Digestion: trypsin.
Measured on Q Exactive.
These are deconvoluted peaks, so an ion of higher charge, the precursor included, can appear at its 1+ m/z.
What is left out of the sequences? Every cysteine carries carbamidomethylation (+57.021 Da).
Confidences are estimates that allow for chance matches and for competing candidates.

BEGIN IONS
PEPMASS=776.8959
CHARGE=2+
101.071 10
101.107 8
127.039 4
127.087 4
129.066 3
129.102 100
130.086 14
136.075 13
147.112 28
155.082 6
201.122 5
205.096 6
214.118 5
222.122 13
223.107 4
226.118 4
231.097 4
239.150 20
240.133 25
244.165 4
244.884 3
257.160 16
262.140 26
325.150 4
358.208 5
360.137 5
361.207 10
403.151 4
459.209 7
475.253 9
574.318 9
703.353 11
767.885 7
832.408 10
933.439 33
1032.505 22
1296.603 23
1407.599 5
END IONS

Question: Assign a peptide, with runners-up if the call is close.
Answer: KQTYVTEEVNVDK
Conf.: 99%
Runners-up: none

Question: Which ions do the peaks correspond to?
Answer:
101.071	imm(Q)
101.107	a1
129.102	y1-H2O
130.086	y1-NH3
136.075	imm(Y)
147.112	y1
201.122	internal-VT
214.118	internal-VN
231.097	internal-TE
239.150	b2-H2O
240.133	b2-NH3
257.160	b2
262.140	y2
358.208	b3
360.137	internal-TEE
361.207	y3
459.209	internal-VTEE
475.253	y4
574.318	y5
703.353	y6
767.885	precursor-H2O^2
832.408	y7
933.439	y8
1032.505	y9

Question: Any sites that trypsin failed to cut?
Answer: Missed sites: 1, after K1.

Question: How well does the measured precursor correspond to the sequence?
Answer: The calculated m/z is 776.8963, so the error is -0.5 ppm.